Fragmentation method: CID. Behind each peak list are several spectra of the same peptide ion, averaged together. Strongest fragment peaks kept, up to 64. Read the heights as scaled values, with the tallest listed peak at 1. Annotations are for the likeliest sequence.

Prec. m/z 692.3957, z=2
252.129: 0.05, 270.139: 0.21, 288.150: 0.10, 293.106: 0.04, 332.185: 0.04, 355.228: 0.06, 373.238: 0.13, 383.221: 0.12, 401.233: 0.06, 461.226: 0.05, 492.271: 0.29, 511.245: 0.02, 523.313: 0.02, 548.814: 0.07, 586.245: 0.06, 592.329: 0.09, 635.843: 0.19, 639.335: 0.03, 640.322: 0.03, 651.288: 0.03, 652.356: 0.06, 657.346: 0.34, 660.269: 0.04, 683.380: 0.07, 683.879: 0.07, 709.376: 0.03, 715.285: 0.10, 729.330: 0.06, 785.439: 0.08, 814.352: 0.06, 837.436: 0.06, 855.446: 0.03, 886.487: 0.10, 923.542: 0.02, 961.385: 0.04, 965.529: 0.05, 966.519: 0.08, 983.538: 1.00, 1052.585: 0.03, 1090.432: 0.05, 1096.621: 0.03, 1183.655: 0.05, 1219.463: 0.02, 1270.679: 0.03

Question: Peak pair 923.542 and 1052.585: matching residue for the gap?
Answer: The observed gap, 129.043, agrees with the residue mass of glutamate (E), 129.043.

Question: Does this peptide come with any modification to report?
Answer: No, none to report.

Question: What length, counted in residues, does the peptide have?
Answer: A total of 13 residues.

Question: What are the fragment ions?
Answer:
- 983.538: y9
- 657.346: y6
- 492.271: y9 2+
- 270.139: b3-H2O
- 635.843: y12 2+
- 373.238: a4
- 383.221: b4-H2O
- 886.487: y8
- 288.150: b3
- 592.329: y11 2+
- 785.439: y7
- 966.519: y9-NH3
- 683.879: parent-NH3 2+
- 548.814: y10 2+
- 683.380: parent-H2O 2+
- 652.356: internal PTKPVE
- 401.233: b4
- 965.529: y9-H2O
- 1183.655: y11
- 461.226: y4
- 332.185: y3
- 639.335: y6-H2O
- 1052.585: b10
- 1270.679: y12
- 640.322: y6-NH3
- 1096.621: y10
- 511.245: internal PVEGQ
- 523.313: internal PTKPV
- 923.542: b9

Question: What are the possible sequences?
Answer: ISSIPTKPVEGQK (prob. 99%)

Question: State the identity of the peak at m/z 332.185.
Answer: What appears at m/z 332.185 is y3, namely the last 3 residues (GQK), charge 1+.

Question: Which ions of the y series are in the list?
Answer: y3, y4, y6, y7, y8, y9, y10, y11 and y12.

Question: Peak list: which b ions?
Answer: b3, b4, b9 and b10.

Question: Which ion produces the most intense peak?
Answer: The peak at m/z 983.538 belongs to y9, i.e. the last 9 residues (PTKPVEGQK), charge 1+.